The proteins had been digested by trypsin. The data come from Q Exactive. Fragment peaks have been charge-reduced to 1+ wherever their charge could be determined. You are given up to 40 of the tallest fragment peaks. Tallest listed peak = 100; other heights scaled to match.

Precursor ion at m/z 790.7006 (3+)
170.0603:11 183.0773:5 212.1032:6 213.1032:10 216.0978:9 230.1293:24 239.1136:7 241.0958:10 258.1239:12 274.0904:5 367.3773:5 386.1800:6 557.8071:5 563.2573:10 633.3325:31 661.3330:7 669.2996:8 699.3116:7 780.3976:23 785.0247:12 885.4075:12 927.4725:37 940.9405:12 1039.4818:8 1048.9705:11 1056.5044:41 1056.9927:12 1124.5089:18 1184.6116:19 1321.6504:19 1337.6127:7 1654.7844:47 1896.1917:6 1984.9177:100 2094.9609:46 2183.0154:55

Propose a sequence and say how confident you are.
WAQSQDGFEHKEFFSSQVGR [almost certain, 99%]

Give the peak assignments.
216.0978	QS internal
230.1293	a2
258.1239	b2
386.1800	b3
633.3325	y6
661.3330	y11²⁺
780.3976	y7
785.0247	parent-NH3³⁺
885.4075	y15²⁺
927.4725	y8
940.9405	y16-NH3²⁺
1039.4818	y9-NH3
1056.5044	y9
1056.9927	y18²⁺
1184.6116	y10
1321.6504	y11
1654.7844	y14
1984.9177	y17
2094.9609	y18-H2O